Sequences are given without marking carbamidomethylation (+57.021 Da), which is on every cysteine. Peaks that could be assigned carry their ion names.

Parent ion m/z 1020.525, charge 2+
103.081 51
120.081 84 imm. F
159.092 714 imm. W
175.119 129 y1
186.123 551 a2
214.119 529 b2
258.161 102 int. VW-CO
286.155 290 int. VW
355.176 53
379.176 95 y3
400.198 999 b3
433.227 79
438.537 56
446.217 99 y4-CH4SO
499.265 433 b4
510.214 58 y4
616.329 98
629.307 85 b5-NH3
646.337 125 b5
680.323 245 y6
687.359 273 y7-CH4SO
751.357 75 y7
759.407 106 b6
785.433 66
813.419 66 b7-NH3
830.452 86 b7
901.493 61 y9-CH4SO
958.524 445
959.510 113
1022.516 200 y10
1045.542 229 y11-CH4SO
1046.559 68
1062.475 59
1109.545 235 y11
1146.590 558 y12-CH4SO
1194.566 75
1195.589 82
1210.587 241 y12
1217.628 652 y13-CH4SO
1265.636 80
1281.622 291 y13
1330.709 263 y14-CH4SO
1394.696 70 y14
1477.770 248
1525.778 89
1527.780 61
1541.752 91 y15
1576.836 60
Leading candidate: NVWVFLATSGTLAGIMGM(+15.99)R (confidence 90%) or NVWVFLATSGTLAGIM(+15.99)GMR (confidence 10%)
The fragments leave the site open.
Elemental formula: C91H146N24O25S2; Theoretical neutral mass: 2039.0332 Da; Matched intensity: 82%; Protein's organism: Homo sapiens; Observed mass: 2039.035 Da; Order taken from the database: N1-V2, G10-L12, G14-I15, G17-M18

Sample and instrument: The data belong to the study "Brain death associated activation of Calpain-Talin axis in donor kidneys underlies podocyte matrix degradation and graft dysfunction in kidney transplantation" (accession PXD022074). The sample was obtained from Homo sapiens. Sample conditions: run type: fraction series; material: kidney cortex biopsy, pooled; fraction: gel slice 23. The protein sample was treated with trypsin for digestion. Instrument | Q Exactive HF.